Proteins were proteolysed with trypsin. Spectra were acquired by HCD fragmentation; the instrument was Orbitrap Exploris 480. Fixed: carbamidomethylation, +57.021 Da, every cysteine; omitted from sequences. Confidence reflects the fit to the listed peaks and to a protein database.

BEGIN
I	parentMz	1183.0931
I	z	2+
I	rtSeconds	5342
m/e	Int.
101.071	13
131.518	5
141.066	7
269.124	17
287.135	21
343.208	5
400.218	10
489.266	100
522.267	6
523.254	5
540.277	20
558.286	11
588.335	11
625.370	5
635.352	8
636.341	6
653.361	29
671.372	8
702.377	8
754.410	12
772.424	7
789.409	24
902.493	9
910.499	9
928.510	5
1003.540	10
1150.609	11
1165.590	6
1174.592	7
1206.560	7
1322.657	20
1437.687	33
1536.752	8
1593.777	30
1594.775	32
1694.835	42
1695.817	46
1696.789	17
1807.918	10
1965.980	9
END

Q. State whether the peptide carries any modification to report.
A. Modifications to report: none.

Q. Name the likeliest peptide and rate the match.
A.
- GTQLGTITGVDGDFTLSNVPSSAK: 0.99

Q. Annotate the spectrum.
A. 489.266 is y5, 588.335 is y6, 702.377 is y7, 789.409 is y8, 902.493 is y9, 1003.540 is y10, 1150.609 is y11, 1322.657 is y13, 1437.687 is y14, 1536.752 is y15, 1593.777 is y16, 1694.835 is y17, 1807.918 is y18, 1965.980 is y20, 287.135 is b3, 400.218 is b4, 558.286 is b6, 671.372 is b7, 772.424 is b8, 928.510 is b10, 141.066 is b2-H2O, 269.124 is b3-H2O, 540.277 is b6-H2O, 653.361 is b7-H2O, 754.410 is b8-H2O, 910.499 is b10-H2O, 1174.592 is precursor-NH3²⁺, 101.071 is Imm-Q, 1594.775 is y16+i

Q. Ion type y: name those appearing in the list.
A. y5, y6, y7, y8, y9, y10, y11, y13, y14, y15, y16, y17, y18 and y20.

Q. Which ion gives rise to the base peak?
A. Peak at m/z 489.266, assigned y5: the last 5 residues (PSSAK), charge 1+.

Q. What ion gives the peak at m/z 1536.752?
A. m/z 1536.752 is labelled y15, which refers to the last 15 residues (VDGDFTLSNVPSSAK), charge 1+.

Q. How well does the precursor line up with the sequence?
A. Error in ppm: -3.9 (calculated m/z 1183.0977).